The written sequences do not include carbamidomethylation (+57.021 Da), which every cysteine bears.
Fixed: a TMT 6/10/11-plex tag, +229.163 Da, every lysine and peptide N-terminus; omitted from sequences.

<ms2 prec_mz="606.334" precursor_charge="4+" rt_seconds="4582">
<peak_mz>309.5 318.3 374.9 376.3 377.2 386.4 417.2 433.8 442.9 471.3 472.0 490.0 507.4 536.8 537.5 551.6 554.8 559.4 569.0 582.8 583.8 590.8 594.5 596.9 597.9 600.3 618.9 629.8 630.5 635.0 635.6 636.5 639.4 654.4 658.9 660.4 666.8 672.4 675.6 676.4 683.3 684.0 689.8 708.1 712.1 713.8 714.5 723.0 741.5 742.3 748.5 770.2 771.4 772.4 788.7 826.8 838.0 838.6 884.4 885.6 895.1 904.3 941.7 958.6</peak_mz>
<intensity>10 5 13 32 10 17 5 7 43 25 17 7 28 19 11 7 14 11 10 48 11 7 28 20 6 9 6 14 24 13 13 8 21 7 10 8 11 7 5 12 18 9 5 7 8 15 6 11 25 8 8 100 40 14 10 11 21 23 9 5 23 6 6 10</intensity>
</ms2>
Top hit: ILSEVLGMDAGEMVIQMK [0.99]
Modified residues: only the fixed ones; Chemical formula: C100[13C]8H186N22[15N]2O31S3; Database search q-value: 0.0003; Protein match: HEAT repeat-containing protein 3 (HEATR3, Q7Z4Q2); Protein's organism: Homo sapiens; Order taken from the database: I1-E4, M8-D9, G11-E12
Annotated peaks: 770.2 is y_12^2 | 582.8 is y_8^2 | 442.9 is b_6^2 | 376.3 is y_1 | 507.4 is y_2 | 594.5 is b_9^2 | 741.5 is y_11^2 | 838.0 is b_14^2 | 629.8 is b_10^2 | 374.9 is y_4^2 | 723.0 is b_12^2 | 826.8 is y_13^2 | 788.7 is b_13^2 | 958.6 is b_16^2 | 377.2 is y_1 iso1 | 884.4 is b_6 | 748.5 is y_4 | 654.4 is b_4-18 | 672.4 is b_4 | 941.7 is b_7 | 318.3 is y_3^2

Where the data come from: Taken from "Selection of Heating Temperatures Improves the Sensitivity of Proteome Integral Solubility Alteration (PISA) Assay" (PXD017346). This one is from Homo sapiens. Experimental condition: material: cell line lysate. Proteins were proteolysed with trypsin. The measurements used Orbitrap Fusion as the mass spectrometer and CID for fragmentation. Fragment m/z values are accurate only to about 0.5.